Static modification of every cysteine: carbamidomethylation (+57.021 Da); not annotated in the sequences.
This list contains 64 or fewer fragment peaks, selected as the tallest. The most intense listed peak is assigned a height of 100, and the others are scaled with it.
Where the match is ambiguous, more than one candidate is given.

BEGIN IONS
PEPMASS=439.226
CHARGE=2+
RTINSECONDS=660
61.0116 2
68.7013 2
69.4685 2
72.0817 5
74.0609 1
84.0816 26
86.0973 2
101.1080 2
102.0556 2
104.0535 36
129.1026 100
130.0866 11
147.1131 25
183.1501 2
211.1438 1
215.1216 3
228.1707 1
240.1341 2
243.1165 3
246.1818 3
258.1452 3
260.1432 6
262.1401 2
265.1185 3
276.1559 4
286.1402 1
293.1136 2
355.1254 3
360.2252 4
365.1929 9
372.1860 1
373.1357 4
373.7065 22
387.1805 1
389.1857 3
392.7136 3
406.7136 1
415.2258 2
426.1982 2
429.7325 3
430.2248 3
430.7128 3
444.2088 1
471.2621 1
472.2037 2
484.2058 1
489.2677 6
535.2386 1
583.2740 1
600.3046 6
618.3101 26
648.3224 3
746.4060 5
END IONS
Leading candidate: MKEENVK
Certainty: 99%
Other contenders: nothing close
Share of listed intensity explained: 87%; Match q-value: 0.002; Source protein: Carbamoyl-phosphate synthase [ammonia], mitochondrial (Cps1, Q8C196); Position in protein: 452-458; Protein's organism: Mus musculus
Assigned peaks: y1 (147.11); y2 (246.18); y3 (360.23); y4 (489.27); y5 (618.31); y6 (746.41); y6++ (373.71); b2 (260.14); b3 (389.19); y1-H2O (129.10); y1-NH3 (130.09); y2-H2O (228.17); y4-H2O (471.26); y5-H2O (600.30); y6-NH3++ (365.19); b2-NH3 (243.12); parent-H2O++ (430.22); parent-NH3++ (430.71); internal-KE-H2O (240.13); internal-KE (258.15); internal-EEN-H2O (355.13); internal-EEN (373.14); internal-EENV (472.20); imm(V) (72.08); imm(K-NH3) (84.08); imm(K) (101.11); imm(E) (102.06); imm(M) (104.05)

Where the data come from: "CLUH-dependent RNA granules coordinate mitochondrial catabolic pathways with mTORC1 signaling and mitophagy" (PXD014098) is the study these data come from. The material is from Mus musculus. Sample details: material: primary hepatocytes; genotype: liver-specific Cluh knockout. Enzyme used for proteolysis: trypsin. Spectra were recorded on Q Exactive using HCD fragmentation.